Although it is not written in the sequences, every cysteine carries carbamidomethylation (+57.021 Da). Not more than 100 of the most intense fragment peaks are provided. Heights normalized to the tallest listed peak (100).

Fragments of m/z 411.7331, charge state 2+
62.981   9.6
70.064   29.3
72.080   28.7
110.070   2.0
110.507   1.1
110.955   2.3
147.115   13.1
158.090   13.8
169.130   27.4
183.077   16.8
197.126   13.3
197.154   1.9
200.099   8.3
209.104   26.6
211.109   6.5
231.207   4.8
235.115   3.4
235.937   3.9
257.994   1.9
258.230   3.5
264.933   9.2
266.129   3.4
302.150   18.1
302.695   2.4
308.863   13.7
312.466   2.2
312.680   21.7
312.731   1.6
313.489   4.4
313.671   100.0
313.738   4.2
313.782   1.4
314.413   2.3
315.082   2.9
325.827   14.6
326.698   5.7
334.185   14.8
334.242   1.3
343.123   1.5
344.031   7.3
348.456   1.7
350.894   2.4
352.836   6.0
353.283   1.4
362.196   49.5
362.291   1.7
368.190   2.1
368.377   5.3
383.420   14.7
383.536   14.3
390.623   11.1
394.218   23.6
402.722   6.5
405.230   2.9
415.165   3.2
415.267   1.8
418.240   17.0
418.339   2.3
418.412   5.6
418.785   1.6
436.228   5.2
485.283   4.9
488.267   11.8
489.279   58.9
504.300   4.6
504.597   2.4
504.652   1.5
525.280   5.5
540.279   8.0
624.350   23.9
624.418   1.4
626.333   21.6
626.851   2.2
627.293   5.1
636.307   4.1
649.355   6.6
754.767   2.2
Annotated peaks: 418.240 (y4), 489.279 (y5), 626.333 (y6), 313.671 (y6 2+), 362.196 (y7 2+), 197.126 (b2), 334.185 (b3), 405.230 (b4), 504.300 (b5), 158.090 (y1-NH3), 302.150 (y3-NH3), 169.130 (a2), 402.722 (p-H2O 2+), 209.104 (internal HA), 70.064 (imm P), 72.080 (imm V), 110.070 (imm H)
Peptide matches:
* VPHAVSGR, 0.99
PTMs: none | Matched intensity: 55% | From protein: Large ribosomal subunit protein uL4 (rpl4LP, I3R7Q8) | Neutral mass: 821.452 Da | Order taken from the database: S6-R8

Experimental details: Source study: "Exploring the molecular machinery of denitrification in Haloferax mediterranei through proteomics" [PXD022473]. Sample species: Haloferax mediterranei ATCC 33500. Experimental condition: strain: R-4 (ATCC 33500); material: membrane fraction (detergent micelles); genotype: wild type; treatment: anaerobic with 50 mM nitrate (denitrifying); time: 6 days anaerobic incubation; medium: 20% salt water with 0.5% yeast extract; extract: Triton X-100 solubilised membrane proteins; method: reversed-phase peptide LC, positive ESI QTOF, Auto MS/MS. Protease for the digest: trypsin. Precursors were fragmented using CID.